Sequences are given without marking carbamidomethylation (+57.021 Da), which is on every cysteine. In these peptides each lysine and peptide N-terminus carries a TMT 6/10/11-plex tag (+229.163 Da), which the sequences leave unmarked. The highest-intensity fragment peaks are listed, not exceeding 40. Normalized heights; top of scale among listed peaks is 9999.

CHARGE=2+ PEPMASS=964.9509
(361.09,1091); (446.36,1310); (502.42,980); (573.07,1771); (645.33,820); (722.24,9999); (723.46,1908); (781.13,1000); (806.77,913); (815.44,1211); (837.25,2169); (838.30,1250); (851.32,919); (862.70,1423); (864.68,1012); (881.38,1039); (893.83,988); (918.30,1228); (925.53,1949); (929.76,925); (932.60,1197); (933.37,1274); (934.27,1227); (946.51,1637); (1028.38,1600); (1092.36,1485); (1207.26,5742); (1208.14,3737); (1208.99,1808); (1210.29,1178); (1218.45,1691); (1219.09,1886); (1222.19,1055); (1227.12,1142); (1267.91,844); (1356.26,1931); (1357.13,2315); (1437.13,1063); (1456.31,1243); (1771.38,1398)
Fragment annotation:
mz,ion
722.24,y(6)
837.25,y(7) +N(+0.98)
1227.12,y(10) +CVM
1356.26,y(11) +E
361.09,b(1) +M
573.07,b(3) +IV
1092.36,b(7)
1207.26,b(8) +N(+0.98)
1210.29,y(10)-NH3
933.37,a(6)
838.30,y(7) iso1
1208.14,b(8) iso1
Hits:
#1 MIVECVMN(+0.98)NATCTR [55%]

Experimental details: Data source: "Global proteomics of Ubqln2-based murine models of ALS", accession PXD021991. Species in the dataset: Homo sapiens and Mus musculus. Sample conditions: material: hippocampus; tmt channels: Ubqln2 knockout and wild type littermates mixed; method: TMT10-plex SPS-MS3, Orbitrap Fusion; fraction: 8. Digest: trypsin. Fragmentation | CID. MS2 resolution: low (0.5 m/z tolerance).